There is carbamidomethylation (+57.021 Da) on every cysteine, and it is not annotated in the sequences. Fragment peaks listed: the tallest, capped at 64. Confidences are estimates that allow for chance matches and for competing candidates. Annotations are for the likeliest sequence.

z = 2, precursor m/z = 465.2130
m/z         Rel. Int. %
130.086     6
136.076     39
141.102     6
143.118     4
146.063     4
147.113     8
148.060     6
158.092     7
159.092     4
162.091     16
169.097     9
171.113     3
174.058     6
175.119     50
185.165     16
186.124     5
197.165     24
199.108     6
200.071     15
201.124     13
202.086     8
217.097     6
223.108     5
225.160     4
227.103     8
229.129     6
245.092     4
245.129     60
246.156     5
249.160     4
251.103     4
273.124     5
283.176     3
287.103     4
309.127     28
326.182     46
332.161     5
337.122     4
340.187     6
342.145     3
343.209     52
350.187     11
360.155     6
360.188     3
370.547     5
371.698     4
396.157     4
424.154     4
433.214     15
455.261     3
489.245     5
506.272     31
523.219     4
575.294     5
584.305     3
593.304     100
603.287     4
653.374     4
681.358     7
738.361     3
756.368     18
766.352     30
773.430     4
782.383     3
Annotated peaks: y5+ (593.30), y4-NH3++ (245.13), y3+ (343.21), y1+ (175.12), y3-NH3+ (326.18), immonium Y (136.08), y4+ (506.27), a2+ (309.13), y6+ (756.37), internal PA (169.10), y1-NH3+ (158.09), y2-NH3+ (229.13), b1+ (174.06), internal PA-CO (141.10), internal YS-CO (223.11), internal YPA (332.16), y4-NH3+ (489.25), y5-H2O+ (575.29), y2+ (246.16), b2+ (337.12), b3+ (424.15), internal YS (251.10), a3+ (396.16), a1+ (146.06), y6-H2O+ (738.36)
Sequence: [Acetyl]-MYSYPAR (high, 99%)
Modifications: acetylation on the N-terminus
Elemental formula: C42H60N10O12S
Explained intensity: 64%
Cleavages seen: 6 of 6
Taxon: Homo sapiens
Residues whose order the peaks leave open: none

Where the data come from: Sample: Homo sapiens. Protein digestion was performed with trypsin. Which fragmentation method? HCD.